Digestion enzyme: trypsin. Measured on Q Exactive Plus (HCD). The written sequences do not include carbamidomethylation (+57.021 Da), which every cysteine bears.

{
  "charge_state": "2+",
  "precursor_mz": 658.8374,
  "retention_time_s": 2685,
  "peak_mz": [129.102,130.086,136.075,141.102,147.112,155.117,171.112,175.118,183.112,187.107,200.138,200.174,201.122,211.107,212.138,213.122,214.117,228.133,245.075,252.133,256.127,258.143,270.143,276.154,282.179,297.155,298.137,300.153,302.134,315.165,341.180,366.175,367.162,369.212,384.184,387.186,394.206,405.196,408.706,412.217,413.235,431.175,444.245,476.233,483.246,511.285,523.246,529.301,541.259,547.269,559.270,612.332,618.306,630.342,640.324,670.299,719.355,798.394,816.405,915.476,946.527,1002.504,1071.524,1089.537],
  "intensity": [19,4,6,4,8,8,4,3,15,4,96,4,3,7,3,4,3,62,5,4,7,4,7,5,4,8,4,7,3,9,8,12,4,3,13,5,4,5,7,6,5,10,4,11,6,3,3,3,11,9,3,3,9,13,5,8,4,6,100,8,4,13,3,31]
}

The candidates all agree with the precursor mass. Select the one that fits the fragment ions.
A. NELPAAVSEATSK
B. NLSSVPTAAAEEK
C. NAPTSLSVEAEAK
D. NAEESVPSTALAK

Option B. Count of matched b and y ions: 1 for A, 14 for B, 3 for C and 1 for D.

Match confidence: very strong
Peak annotations: y(1) 147.11, y(2) 276.15, y(3) 405.20, y(4) 476.23, y(5) 547.27, y(6) 618.31, y(7) 719.36, y(8) 816.41, y(8)^2 408.71, y(9) 915.48, y(10) 1002.50, y(11) 1089.54, b(2) 228.13, b(3) 315.17, y(1)-H2O 129.10, y(1)-NH3 130.09, y(2)-H2O 258.14, y(3)-H2O 387.19, y(8)-H2O 798.39, y(11)-H2O 1071.52, b(2)-NH3 211.11, b(3)-H2O 297.16, b(3)-NH3 298.14, b(4)-H2O 384.18, a(2) 200.14, internal LS-H2O 183.11, internal SV 187.11, internal LS 201.12, internal AAA 214.12, internal PTA-H2O 252.13, internal PTA 270.14, internal PTAA 341.18, internal VPTA 369.21, internal PTAAA 412.22, internal PTAAAE 541.26